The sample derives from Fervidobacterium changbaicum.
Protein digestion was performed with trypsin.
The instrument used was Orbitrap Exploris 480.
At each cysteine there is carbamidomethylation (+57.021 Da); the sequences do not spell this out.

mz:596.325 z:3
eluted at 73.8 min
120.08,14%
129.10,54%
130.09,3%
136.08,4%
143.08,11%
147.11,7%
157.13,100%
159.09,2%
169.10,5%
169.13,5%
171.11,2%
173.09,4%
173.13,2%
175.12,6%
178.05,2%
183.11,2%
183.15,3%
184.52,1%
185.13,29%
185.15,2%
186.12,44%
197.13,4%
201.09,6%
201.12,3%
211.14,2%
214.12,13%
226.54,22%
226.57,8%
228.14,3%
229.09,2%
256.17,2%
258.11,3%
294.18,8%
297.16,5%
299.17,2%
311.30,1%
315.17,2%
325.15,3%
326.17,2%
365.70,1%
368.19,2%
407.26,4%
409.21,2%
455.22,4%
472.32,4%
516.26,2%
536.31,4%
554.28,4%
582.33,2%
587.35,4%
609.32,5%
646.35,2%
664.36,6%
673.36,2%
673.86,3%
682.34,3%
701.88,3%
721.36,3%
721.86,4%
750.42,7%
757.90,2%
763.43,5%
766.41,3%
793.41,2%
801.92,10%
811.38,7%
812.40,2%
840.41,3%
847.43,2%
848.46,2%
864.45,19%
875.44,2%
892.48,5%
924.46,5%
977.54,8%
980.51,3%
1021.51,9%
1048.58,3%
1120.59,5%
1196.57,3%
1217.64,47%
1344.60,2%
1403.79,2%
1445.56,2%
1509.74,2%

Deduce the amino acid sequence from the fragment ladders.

A precursor at m/z 596.325 with charge 3+ means a neutral mass of 1785.953 Da.

Beginning at water plus a proton (19.018), read the y ions from the C-terminus:
y1 147.11: +128.09 = K
y2 294.18: +147.07 = F
y3 407.26: +113.08 = L/I
y4 536.31: +129.05 = E
y5 664.36: +128.05 = Q
y6 763.43: +99.07 = V
y7 892.48: +129.05 = E
y8 1021.51: +129.03 = E
y9 1120.59: +99.08 = V
y10 1217.64: +97.05 = P
Remainder from the last y ion to MH+: 569.32 = a gap, not read here

Take a proton (1.007) as the start and read the b series from the N-terminus:
b2 185.13: +184.12 = a gap (could be A + L/I, in either order)
b3 256.17: +71.04 = A

Joining the ladders at b 256.17 and y 1217.64: 314.16 = a gap (could be K + W, or Q + W, in either order)

Partial sequence: [184.12]A[314.16]PVEEVQELFK. L is written for L/I.

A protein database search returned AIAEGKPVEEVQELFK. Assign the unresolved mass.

The gap of 184.12 is AI, calculated 184.121.
The gap of 314.16 is EGK, calculated 314.159.
The whole peptide comes to 1785.951 Da, against 1785.953 measured.

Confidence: 99%
Peaks accounted for: 147.11: y1 | 294.18: y2 | 407.26: y3 | 536.31: y4 | 664.36: y5 | 763.43: y6 | 892.48: y7 | 1021.51: y8 | 1120.59: y9 | 1217.64: y10 | 609.32: y10^2+ | 701.88: y12^2+ | 766.41: y13^2+ | 801.92: y14^2+ | 185.13: b2 | 256.17: b3 | 129.10: y1-H2O | 130.09: y1-NH3 | 646.35: y5-H2O | 875.44: y7-NH3 | 793.41: y14-NH3^2+ | 682.34: b13-NH3^2+ | 157.13: a2 | 169.13: PV-CO internal | 173.09: AE-CO internal | 186.12: GK internal | 197.13: PV internal | 201.09: AE internal | 228.14: VQ internal | 258.11: QE internal | 455.22: PVEE internal | 554.28: PVEEV internal | 120.08: imm(F)